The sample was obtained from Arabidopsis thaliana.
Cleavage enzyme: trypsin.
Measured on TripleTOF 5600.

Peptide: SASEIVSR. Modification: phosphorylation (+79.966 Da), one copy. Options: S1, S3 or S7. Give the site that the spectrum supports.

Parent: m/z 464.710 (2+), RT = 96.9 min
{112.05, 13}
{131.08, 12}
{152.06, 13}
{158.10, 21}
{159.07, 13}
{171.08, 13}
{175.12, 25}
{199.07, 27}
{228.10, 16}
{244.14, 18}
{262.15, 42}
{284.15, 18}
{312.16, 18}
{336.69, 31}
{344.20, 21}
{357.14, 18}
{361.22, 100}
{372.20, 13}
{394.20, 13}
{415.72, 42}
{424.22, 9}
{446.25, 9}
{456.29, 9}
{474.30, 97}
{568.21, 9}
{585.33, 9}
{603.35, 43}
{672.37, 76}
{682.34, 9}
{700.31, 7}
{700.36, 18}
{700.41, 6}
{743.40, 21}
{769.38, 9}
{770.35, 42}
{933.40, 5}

The modification must be on S3, not on S1, to fit b_2 at 159.07 and y_6 at 770.35. The modification must be on S3, not on S7, to fit y_3 at 361.22, y_4 at 474.30 and y_5 at 603.35. So it is S3: SAS[+79.9663]EIVSR.

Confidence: almost certain
Labelled peaks: [(131.08, "a_2"), (158.10, "y_1-17"), (159.07, "b_2"), (175.12, "y_1"), (228.10, "b_3-98"), (244.14, "y_2-18"), (262.15, "y_2"), (336.69, "y_6-98^2"), (344.20, "y_3-17"), (357.14, "b_4-98"), (361.22, "y_3"), (372.20, "y_7-98^2"), (415.72, "precursor-98^2"), (456.29, "y_4-18"), (474.30, "y_4"), (568.21, "b_5"), (585.33, "y_5-18"), (603.35, "y_5"), (672.37, "y_6-98"), (743.40, "y_7-98"), (770.35, "y_6")]